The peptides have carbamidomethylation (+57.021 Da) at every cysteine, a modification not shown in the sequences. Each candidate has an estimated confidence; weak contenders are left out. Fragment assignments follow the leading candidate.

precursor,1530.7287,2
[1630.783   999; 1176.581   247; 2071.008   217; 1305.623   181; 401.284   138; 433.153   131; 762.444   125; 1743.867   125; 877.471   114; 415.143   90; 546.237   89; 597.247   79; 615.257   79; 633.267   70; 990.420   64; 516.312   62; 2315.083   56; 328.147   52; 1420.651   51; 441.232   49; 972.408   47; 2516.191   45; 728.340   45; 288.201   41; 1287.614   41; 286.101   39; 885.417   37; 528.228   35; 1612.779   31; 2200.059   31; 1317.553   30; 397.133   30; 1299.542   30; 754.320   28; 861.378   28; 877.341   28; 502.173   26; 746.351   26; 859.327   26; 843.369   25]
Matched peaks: 288.201 [y2 +IR] | 401.284 [y3 +I] | 516.312 [y4 +D] | 762.444 [y6 +FV] | 877.471 [y7 +D] | 1176.581 [y10 +PSD] | 1305.623 [y11 +E] | 1420.651 [y12 +D] | 1630.783 [y14 +PL] | 1743.867 [y15 +I] | 2071.008 [y18 +PTE] | 2200.059 [y19 +E] | 2315.083 [y20 +D] | 433.153 [b4] | 546.237 [b5 +I] | 633.267 [b6 +S] | 746.351 [b7 +L] | 861.378 [b8 +D] | 990.420 [b9 +E] | 1317.553 [b12 +PTE] | 1287.614 [y11-H2O] | 1612.779 [y14-H2O] | 286.101 [b3-H2O] | 415.143 [b4-H2O] | 528.228 [b5-H2O] | 615.257 [b6-H2O] | 728.340 [b7-H2O] | 843.369 [b8-H2O] | 972.408 [b9-H2O] | 1299.542 [b12-H2O] | 328.147 [internal EPT] | 441.232 [internal PTEI]
Interpretation: DSTEISLDEPTEIPLDEPSDDFVDIIR
Estimated probability: 0.99
Mods: none; Elemental formula: C132H206N30O53; Precursor error: +2.7 ppm; Matched intensity: 92%; Bonds covered: 16 of 26; Measured neutral mass: 3059.443 Da; Residues the ladder does not order: D1-E4, P10-E12, P14-L15, P18-D20, F22-V23, I26-R27

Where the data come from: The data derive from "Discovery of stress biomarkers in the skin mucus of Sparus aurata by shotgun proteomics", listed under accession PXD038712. The material is from Sparus aurata. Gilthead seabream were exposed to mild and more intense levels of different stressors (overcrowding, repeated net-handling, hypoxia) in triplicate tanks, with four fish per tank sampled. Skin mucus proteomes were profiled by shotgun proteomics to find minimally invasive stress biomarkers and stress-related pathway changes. Recorded for this sample: material: skin mucus; treatment: hypoxia. For digestion, trypsin was used. Data acquired on Q Exactive.